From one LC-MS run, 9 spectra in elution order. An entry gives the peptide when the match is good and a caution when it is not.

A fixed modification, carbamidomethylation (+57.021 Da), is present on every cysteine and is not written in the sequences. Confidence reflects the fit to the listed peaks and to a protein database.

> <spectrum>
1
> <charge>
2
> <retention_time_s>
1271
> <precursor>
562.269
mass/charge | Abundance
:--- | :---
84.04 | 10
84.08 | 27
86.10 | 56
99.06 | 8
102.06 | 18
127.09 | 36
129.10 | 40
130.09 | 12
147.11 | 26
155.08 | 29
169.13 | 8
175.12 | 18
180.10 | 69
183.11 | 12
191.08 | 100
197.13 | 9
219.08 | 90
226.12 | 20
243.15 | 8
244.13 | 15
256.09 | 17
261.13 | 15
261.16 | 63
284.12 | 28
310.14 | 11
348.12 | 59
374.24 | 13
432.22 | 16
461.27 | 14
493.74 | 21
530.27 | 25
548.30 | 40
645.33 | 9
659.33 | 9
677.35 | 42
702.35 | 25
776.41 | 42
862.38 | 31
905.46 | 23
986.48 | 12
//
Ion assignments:
| m/z | ion |
|---|---|
| 147.11 | y1 +K |
| 261.16 | y2 +N |
| 374.24 | y3 +I |
| 461.27 | y4 +S |
| 548.30 | y5 +S |
| 677.35 | y6 +E |
| 776.41 | y7 +V |
| 905.46 | y8 +E |
| 219.08 | b2 +M(ox)A |
| 348.12 | b3 +E |
| 129.10 | y1-H2O |
| 130.09 | y1-NH3 |
| 243.15 | y2-H2O |
| 244.13 | y2-NH3 |
| 659.33 | y6-H2O |
| 155.08 | b2-CH4SO |
| 284.12 | b3-CH4SO |
| 191.08 | a2 |
| 530.27 | precursor-CH4SO²⁺ |
| 84.04 | immonium E-H2O |
| 84.08 | immonium K-NH3 |
| 86.10 | immonium L/I |
| 102.06 | immonium E |
Call: M(ox)AEVESSINK (confidence 0.99)
Monoisotopic mass: 1122.5227 Da
Cleavages seen: 8 of 9
Observed mass: 1122.523 Da
Probable co-eluting peptide: LM(ox)CGGGVAADR, 2+, precursor 561.75. Ions: y1 175.12, b2 261.13, y4 432.22, y7 645.33, y8 702.35, y9 862.38

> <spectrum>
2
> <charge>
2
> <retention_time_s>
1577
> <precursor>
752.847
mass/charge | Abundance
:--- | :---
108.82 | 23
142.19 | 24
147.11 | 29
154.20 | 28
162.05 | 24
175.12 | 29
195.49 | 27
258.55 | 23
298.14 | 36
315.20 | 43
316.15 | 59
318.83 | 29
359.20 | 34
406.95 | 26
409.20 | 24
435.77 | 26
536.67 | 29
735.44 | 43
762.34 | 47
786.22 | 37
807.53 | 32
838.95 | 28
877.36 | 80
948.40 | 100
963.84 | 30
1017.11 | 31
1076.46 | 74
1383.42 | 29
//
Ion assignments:
| m/z | ion |
|---|---|
| 175.12 | y1 +R |
| 762.34 | y6 |
| 877.36 | y7 +D |
| 948.40 | y8 +A |
| 1076.46 | y9 +Q |
| 316.15 | b3 +ISD |
| 298.14 | b3-H2O |
Call: ISDLQADNEESQR (confidence 0.99)
Monoisotopic mass: 1503.6801 Da
Cleavages seen: 6 of 12
Observed mass: 1503.679 Da

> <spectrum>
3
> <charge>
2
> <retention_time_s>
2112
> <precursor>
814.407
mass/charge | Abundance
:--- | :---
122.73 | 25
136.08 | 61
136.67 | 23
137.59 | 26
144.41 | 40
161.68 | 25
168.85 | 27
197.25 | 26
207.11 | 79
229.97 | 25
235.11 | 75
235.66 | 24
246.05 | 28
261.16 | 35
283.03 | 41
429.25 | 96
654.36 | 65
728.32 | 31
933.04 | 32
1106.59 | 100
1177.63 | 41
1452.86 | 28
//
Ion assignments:
| m/z | ion |
|---|---|
| 261.16 | y2 +NK |
| 429.25 | y4 +PA |
| 654.36 | y7 +GPA |
| 1106.59 | y11 |
| 1177.63 | y12 +A |
| 235.11 | b2 +YA |
| 207.11 | a2 |
| 136.08 | immonium Y |
Call: YAESAPLNQGPAPANK (confidence 0.90)
Monoisotopic mass: 1626.8002 Da
Cleavages seen: 6 of 15
Observed mass: 1626.799 Da

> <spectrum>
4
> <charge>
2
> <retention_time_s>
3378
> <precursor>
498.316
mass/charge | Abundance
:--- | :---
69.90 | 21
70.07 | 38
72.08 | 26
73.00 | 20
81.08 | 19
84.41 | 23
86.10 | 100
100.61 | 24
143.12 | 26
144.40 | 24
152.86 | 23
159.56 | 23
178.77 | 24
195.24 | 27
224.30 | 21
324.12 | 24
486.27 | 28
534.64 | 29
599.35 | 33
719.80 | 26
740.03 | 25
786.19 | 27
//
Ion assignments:
| m/z | ion |
|---|---|
| 486.27 | y5 |
| 599.35 | y6 +I |
| 143.12 | a2 |
| 70.07 | immonium P |
| 72.08 | immonium V |
| 86.10 | immonium L/I |
Call: AVILIGGPQK (confidence 0.60)
Observed mass: 994.617 Da

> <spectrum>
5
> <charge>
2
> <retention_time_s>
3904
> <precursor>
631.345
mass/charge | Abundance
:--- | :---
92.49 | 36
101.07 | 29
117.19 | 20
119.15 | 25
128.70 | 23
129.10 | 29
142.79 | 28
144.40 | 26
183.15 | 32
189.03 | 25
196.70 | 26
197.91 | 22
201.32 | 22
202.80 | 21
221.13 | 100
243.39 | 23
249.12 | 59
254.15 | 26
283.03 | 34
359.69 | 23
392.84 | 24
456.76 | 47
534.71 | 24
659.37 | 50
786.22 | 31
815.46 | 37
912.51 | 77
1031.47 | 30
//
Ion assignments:
| m/z | ion |
|---|---|
| 659.37 | y6 |
| 815.46 | y8 +GV |
| 912.51 | y9 +P |
| 456.76 | y9²⁺ |
| 249.12 | b2 +TF |
| 129.10 | y1-H2O |
| 221.13 | a2 |
| 254.15 | PGV internal |
| 101.07 | immonium Q |
Call: TFTPGVAAQLEK (confidence 0.90)
Monoisotopic mass: 1260.6714 Da
Cleavages seen: 4 of 11
Observed mass: 1260.675 Da

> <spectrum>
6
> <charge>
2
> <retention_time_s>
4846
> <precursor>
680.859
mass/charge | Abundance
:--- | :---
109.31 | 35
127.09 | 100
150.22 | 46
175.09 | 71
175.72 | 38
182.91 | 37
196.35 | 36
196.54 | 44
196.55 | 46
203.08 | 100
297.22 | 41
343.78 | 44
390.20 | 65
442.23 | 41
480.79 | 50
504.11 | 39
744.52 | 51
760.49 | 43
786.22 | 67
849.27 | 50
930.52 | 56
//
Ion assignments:
| m/z | ion |
|---|---|
| 390.20 | y4 |
| 930.52 | y9 |
| 203.08 | b2 +AM |
| 175.09 | a2 |
Call: AMVESVQLIADGK (confidence 0.90)
Monoisotopic mass: 1359.7068 Da
Cleavages seen: 3 of 12
Observed mass: 1359.703 Da

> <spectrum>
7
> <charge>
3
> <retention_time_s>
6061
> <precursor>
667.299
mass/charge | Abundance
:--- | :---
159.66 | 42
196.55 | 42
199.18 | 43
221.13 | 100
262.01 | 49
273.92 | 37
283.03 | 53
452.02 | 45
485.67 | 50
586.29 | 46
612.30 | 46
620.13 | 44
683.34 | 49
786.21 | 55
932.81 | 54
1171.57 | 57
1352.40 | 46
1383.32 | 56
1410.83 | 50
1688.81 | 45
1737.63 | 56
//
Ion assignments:
| m/z | ion |
|---|---|
| 612.30 | y4 |
| 683.34 | y5 +A |
| 1171.57 | y10 |
| 586.29 | y10²⁺ |
| 221.13 | a2 |
Call: TFQECYGGNFLAHWNR (confidence 0.60)
Observed mass: 1998.875 Da

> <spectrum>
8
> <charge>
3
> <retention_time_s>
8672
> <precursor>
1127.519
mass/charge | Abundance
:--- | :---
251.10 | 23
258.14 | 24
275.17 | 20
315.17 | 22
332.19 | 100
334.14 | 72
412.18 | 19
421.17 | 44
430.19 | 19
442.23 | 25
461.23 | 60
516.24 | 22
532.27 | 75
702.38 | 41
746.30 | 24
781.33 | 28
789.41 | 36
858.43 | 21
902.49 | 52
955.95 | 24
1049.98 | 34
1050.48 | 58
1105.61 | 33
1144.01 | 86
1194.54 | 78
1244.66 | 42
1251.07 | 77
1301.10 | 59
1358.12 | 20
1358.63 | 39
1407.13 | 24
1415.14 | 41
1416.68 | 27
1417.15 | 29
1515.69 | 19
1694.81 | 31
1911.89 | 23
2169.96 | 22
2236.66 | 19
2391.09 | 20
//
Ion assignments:
| m/z | ion |
|---|---|
| 275.17 | y2 +QK |
| 332.19 | y3 +G |
| 461.23 | y4 +E |
| 532.27 | y5 +A |
| 702.38 | y7 +GI |
| 789.41 | y8 +S |
| 902.49 | y9 +L |
| 1244.66 | y12 +RAD |
| 1694.81 | y16 |
| 955.95 | y18²⁺ +TD |
| 1049.98 | y20²⁺ +GM |
| 1144.01 | y22²⁺ +GM |
| 1194.54 | y23²⁺ +T |
| 1251.07 | y24²⁺ +L |
| 1358.12 | y26²⁺ +DV |
| 1415.14 | y27²⁺ +N |
| 781.33 | b7 |
| 258.14 | y2-NH3 |
| 315.17 | y3-NH3 |
| 334.14 | b3-H2O |
| 421.17 | b4-H2O |
| 251.10 | SY internal |
| 430.19 | SLND internal |
| 442.23 | LNDV internal |
| 1050.48 | y20²⁺+i |
| 1358.63 | y26²⁺+i |
Call: TSYSLNDVLTGMGMTDMFGDRADLSGIAEGQK (confidence 0.99)
Monoisotopic mass: 3379.5370 Da
Cleavages seen: 17 of 31
Observed mass: 3379.535 Da

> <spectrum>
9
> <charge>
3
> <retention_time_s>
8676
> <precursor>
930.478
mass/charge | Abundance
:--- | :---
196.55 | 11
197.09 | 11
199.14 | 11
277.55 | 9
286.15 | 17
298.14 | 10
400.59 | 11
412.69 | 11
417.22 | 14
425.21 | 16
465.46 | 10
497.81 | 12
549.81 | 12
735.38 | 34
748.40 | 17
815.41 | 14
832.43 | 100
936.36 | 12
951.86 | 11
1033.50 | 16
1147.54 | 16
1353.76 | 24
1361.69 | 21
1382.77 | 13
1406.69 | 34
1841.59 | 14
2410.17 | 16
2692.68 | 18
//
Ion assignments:
| m/z | ion |
|---|---|
| 425.21 | y3 +SYR |
| 735.38 | y6 +PNV |
| 832.43 | y7 +P |
| 1033.50 | y9 +SN |
| 1147.54 | y10 +N |
| 1361.69 | y12 +LT |
| 199.14 | b2 +VV |
| 815.41 | y7-NH3 |
Call: VVGTDISLAQLEMALTNSNPPNVSYR (confidence 0.90)
Monoisotopic mass: 2788.4065 Da
Cleavages seen: 7 of 25
Observed mass: 2788.412 Da

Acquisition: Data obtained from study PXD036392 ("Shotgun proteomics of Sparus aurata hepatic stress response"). The sample under study is from Sparus aurata. Digestion was done with trypsin. The instrument was Q Exactive.